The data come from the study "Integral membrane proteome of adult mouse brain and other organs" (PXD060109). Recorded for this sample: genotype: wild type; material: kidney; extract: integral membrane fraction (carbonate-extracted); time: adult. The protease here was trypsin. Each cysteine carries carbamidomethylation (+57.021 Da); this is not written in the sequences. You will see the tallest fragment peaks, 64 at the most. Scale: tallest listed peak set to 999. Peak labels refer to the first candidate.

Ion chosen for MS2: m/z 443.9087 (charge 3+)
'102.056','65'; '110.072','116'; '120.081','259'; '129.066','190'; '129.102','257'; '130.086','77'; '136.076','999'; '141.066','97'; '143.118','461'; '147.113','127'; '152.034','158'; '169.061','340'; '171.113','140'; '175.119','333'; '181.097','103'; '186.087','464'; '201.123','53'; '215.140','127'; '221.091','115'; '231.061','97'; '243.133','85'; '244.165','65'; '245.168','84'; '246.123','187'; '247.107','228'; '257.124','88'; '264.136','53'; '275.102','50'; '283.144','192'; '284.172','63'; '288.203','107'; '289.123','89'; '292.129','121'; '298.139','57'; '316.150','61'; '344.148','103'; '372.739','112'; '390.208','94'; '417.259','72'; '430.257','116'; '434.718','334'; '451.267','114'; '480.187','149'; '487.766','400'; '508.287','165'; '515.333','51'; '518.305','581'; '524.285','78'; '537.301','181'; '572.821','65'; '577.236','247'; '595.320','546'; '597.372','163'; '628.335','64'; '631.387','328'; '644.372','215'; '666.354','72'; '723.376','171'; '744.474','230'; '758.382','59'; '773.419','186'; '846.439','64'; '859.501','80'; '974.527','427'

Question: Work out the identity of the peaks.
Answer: {"147.113": "y1 +K", "417.259": "y3 +NR", "518.305": "y4 +T", "631.387": "y5 +I", "744.474": "y6 +L", "372.739": "y6(2+)", "859.501": "y7 +D", "430.257": "y7(2+)", "974.527": "y8 +N[Deamidated]", "487.766": "y8(2+)", "537.301": "y9(2+) +V", "572.821": "y10(2+) +A", "186.087": "b2 +GQ", "257.124": "b3 +A", "129.102": "y1-18", "130.086": "y1-17", "628.335": "y11-17(2+)", "169.061": "b2-17", "344.148": "int N[Deamidated]DL"}

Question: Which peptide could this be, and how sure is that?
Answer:
#1 GQAVN[Deamidated]DLITNRK, probability 99%

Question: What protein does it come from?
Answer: Carboxylesterase 1F (Ces1f, Q91WU0), residues 94 to 105.

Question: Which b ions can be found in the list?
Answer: b2 and b3.